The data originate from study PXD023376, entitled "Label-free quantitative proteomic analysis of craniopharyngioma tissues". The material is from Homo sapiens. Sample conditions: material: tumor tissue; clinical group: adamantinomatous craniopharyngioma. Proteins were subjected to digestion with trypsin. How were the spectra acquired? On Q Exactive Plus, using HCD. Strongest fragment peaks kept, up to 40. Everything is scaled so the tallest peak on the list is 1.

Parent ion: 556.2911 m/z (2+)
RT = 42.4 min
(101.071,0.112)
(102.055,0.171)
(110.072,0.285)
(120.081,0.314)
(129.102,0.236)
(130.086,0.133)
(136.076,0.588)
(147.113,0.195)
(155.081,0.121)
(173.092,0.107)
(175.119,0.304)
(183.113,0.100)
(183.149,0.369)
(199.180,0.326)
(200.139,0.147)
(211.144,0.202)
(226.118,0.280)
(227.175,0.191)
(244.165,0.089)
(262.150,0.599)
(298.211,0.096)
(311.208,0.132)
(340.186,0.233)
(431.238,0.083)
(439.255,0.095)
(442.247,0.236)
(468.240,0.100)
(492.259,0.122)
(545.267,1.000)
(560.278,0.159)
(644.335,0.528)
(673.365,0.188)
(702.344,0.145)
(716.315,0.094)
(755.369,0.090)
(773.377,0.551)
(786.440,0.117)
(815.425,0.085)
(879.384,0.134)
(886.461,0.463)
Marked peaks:
y1	175.119
y2	262.150
y5	545.267
y6	644.335
y7	773.377
y8	886.461
y9++	492.259
b3	226.118
b5	468.240
y7-H2O	755.369
a2	101.071
internal-GP	155.081
internal-PL-CO	183.149
internal-PL	211.144
internal-PLE	340.186
internal-PLEV	439.255
imm. E	102.055
Match: AGPLEVPADSR (high)
Molecular formula: C47H78N14O17
Monoisotopic mass: 1110.5669 Da
Intensity explained: 56%
Backbone bonds with an ion: 7 of 10
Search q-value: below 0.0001
Neutral mass: 1110.568 Da
Residues whose order the peaks leave open: A1-G2, P7-D9